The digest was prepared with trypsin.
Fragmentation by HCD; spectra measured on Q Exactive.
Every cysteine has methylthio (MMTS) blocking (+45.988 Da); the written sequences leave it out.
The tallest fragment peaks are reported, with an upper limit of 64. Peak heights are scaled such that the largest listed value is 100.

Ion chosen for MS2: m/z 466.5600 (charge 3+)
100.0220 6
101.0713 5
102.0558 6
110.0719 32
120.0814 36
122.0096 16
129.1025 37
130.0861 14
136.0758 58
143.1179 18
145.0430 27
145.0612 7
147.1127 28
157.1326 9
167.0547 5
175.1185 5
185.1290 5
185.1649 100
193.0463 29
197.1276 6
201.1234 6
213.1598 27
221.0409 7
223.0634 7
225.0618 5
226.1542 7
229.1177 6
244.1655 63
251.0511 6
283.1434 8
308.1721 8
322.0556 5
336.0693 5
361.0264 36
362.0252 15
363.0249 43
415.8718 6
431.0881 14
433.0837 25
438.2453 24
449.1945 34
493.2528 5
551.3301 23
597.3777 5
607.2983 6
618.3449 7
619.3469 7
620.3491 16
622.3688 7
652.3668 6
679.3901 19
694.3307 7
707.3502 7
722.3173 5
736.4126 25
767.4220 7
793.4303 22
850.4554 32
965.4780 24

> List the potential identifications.
1) VIACDGGGGALGHPK | firm

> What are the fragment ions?
ion	m/z
y1	147.1127
y2	244.1655
y4	438.2453
y5	551.3301
y6	622.3688
y7	679.3901
y8	736.4126
y9	793.4303
y10	850.4554
y11	965.4780
b2	213.1598
y1-H2O	129.1025
y1-NH3	130.0861
y2-H2O	226.1542
a2	185.1649
int. IA-CO	157.1326
int. IA	185.1290
int. AC-CO	193.0463
int. AC	221.0409
int. LGH	308.1721
int. ACD	336.0693
imm H	110.0719

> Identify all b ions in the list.
b2.

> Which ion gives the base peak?
m/z 185.1649 is due to a2, that is, the first 2 residues (VI), charge 1+, minus CO.

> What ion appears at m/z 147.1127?
m/z 147.1127: y1, the last residue (K), charge 1+.